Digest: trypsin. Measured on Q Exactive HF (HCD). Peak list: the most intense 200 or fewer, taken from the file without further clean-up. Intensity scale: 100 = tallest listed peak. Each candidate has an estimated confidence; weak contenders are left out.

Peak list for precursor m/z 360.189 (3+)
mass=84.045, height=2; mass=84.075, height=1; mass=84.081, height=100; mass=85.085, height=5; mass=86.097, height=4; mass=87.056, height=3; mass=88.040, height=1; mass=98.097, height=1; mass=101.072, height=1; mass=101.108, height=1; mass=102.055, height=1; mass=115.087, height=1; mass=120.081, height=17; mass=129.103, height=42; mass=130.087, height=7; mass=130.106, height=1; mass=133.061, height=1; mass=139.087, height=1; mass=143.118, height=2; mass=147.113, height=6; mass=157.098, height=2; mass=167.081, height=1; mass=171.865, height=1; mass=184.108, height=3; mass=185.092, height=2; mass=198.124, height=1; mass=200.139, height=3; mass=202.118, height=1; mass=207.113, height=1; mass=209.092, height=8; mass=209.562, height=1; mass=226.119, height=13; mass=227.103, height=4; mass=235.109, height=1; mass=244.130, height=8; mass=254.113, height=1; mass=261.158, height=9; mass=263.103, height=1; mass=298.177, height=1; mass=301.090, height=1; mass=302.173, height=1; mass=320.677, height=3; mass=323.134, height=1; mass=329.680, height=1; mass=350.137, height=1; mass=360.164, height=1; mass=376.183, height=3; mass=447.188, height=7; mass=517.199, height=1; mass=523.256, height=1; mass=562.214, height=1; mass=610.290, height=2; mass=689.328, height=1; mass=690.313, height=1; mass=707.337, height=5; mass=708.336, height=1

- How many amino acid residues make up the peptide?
  The peptide has 9 residues.

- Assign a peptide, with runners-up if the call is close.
  KDKPSFDNK (0.99)

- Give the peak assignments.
  84.08	imm(K-NH3)
85.09	imm(K-NH3) iso1
87.06	imm(N)
88.04	imm(D)
101.11	a1
120.08	imm(F)
129.10	y1-H2O
130.09	y1-NH3
130.11	y1-H2O iso1
147.11	y1
226.12	b2-H2O
227.10	b2-NH3
244.13	b2
261.16	y2
350.14	internal SFD
376.18	y3
447.19	internal PSFD
523.26	y4
610.29	y5
689.33	y6-H2O
690.31	y6-NH3
707.34	y6
708.34	y6 iso1